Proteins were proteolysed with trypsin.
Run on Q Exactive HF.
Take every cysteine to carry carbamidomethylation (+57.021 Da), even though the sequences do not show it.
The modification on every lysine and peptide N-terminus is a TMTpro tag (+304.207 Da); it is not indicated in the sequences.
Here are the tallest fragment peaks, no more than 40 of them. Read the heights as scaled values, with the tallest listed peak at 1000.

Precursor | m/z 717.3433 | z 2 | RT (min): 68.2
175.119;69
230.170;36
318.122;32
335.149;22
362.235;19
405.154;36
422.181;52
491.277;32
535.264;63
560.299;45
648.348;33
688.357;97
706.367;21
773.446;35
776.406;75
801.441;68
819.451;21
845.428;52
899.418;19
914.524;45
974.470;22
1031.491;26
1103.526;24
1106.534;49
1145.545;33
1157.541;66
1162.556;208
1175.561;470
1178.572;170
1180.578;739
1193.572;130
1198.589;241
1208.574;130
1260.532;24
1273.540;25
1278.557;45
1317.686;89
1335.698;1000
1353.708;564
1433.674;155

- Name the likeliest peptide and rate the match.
  1. GES(ph)QILSCR, confident, 99%

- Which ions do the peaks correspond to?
  y1+ (175.12), y2-NH3+ (318.12), y2+ (335.15), b1+ (362.24), y3-NH3+ (405.15), y3+ (422.18), b2+ (491.28), y4+ (535.26), b3-H3PO4+ (560.30), y5+ (648.35), b4-H3PO4+ (688.36), y6+ (776.41), b5-H3PO4+ (801.44), y7-H3PO4+ (845.43), b5+ (899.42), b6-H3PO4+ (914.52), y8-H3PO4+ (974.47), parent+ (1433.67)

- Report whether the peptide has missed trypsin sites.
  No.

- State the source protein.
  Urea transporter 1 (Slc14a1, P97689), residues 13 to 21.

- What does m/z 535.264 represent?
  The signal at m/z 535.264 is annotated y4+: the last 4 residues (LSCR), charge 1+.

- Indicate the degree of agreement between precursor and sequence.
  Using the theoretical m/z of 717.3426, one obtains an error of +1.0 ppm.